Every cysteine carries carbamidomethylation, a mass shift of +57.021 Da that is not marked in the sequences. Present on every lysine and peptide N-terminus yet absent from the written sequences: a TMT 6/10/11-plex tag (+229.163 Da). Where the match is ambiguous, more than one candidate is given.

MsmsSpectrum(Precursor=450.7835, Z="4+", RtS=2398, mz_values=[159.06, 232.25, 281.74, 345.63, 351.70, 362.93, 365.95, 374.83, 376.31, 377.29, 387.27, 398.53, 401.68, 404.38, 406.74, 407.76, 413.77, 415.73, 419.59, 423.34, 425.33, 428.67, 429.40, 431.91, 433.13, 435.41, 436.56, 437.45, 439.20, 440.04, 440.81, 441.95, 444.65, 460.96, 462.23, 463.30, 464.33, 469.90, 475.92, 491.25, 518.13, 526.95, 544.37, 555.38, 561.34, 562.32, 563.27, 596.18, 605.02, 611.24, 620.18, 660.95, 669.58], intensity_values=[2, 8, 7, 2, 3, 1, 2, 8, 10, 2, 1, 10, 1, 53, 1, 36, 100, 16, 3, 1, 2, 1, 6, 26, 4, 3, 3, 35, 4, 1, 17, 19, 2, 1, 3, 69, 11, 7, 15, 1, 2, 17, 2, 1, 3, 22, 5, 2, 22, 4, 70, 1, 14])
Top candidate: KHINTWVSK
How sure: 0.99
Lower-ranked matches: none
Chemical formula: C75[13C]12H141N18[15N]3O19
Error: +1.3 ppm
Intensity explained: 53%
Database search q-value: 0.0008
Order not shown by the fragments: K1-N4
Peak labels: [(159.06, "immonium W"), (232.25, "y2++"), (281.74, "y3++"), (374.83, "y4++"), (376.31, "y1+"), (377.29, "y1+ 13C"), (413.77, "b6+++"), (425.33, "y5++"), (463.30, "y2+"), (464.33, "y2+ 13C"), (526.95, "b5++"), (562.32, "y3+"), (563.27, "y3+ 13C"), (620.18, "b6++"), (669.58, "b7++")]

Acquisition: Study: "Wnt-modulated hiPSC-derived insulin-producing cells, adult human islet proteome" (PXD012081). The sample was taken from Homo sapiens. Experimental condition: run type: fraction series; material: hiPSC-derived pancreatic endocrine cells and adult pancreatic islets (mixed in TMT pool); extract: basic pH reversed-phase peptide fraction. The proteins had been digested by trypsin. Spectra from Orbitrap Fusion, fragmentation method CID. Fragment m/z values are accurate only to about 0.5.